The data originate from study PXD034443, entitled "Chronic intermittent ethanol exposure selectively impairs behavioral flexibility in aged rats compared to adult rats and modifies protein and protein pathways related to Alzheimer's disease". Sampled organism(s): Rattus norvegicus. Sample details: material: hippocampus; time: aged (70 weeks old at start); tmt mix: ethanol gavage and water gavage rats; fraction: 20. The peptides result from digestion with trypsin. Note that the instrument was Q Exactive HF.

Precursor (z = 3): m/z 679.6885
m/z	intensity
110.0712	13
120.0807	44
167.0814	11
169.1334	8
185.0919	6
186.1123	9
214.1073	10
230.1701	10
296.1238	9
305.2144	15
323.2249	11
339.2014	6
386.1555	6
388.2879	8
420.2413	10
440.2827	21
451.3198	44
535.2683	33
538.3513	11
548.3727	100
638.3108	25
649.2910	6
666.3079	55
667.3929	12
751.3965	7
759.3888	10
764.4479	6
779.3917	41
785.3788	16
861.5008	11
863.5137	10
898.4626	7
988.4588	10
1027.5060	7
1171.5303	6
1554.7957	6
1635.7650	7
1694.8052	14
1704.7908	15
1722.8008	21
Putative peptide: (tmtpro)-DW(diox)FIEM(ox)PVESK(tmtpro) - strong
Elemental formula: C80[13C]14H143N15[15N]4O28S
Mass error: +0.7 ppm
Cleavages seen: 9 of 10
Protein match: Microtubule-associated protein 2 (Map2, P15146)
Position in protein: 264-274
Measured neutral mass: 2036.044 Da
Order not shown by the fragments: P7-V8
Peak assignments: 120.0807: F immonium; 305.2144: tag ion; 420.2413: b1; 451.3198: y1; 538.3513: y2; 638.3108: b2; 667.3929: y3; 785.3788: b3; 863.5137: y5; 898.4626: b4; 1027.5060: b5